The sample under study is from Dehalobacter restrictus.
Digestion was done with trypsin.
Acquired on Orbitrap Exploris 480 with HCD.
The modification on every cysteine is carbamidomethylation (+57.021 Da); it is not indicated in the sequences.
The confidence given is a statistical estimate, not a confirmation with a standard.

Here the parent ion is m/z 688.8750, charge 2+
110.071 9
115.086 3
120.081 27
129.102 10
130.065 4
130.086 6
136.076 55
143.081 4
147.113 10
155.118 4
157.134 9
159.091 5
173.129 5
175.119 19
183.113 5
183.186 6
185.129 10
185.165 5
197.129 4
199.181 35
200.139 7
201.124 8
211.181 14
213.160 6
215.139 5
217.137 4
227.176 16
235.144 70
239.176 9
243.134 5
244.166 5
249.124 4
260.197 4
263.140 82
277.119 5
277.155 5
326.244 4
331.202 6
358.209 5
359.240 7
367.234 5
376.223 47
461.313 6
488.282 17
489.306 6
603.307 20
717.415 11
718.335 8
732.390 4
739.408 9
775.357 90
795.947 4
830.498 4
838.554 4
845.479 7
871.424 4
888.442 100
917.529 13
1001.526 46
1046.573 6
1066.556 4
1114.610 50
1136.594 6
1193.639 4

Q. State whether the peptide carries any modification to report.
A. Negative.

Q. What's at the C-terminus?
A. Residue: arginine (R).

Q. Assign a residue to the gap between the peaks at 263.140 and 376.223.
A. The difference is 113.083, which corresponds to leucine or isoleucine (L/I), residue mass 113.084.

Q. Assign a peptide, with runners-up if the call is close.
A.
1. YVLILGDDELAR [0.99]

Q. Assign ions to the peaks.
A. 136.076 = imm. Y, 157.134 = int LA-CO, 175.119 = y(1), 185.129 = int LA, 185.165 = int VL-CO, 199.181 = int LI-CO, 213.160 = int VL, 215.139 = int EL-CO, 227.176 = int LI, 235.144 = a(2), 243.134 = int EL, 263.140 = b(2), 326.244 = int VLI, 358.209 = b(3)-H2O, 359.240 = y(3), 376.223 = b(3), 461.313 = a(4), 488.282 = y(4), 489.306 = b(4), 603.307 = y(5), 718.335 = y(6), 775.357 = y(7), 871.424 = y(8)-NH3, 888.442 = y(8), 1001.526 = y(9), 1114.610 = y(10)

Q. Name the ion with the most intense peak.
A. The ion observed at m/z 888.442 is y(8). It represents the last 8 residues (LGDDELAR), charge 1+.

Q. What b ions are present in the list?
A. b2, b3 and b4.

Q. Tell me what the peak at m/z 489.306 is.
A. m/z 489.306 is due to b(4), that is, the first 4 residues (YVLI), charge 1+.

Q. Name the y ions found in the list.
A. y1, y3, y4, y5, y6, y7, y8, y9 and y10.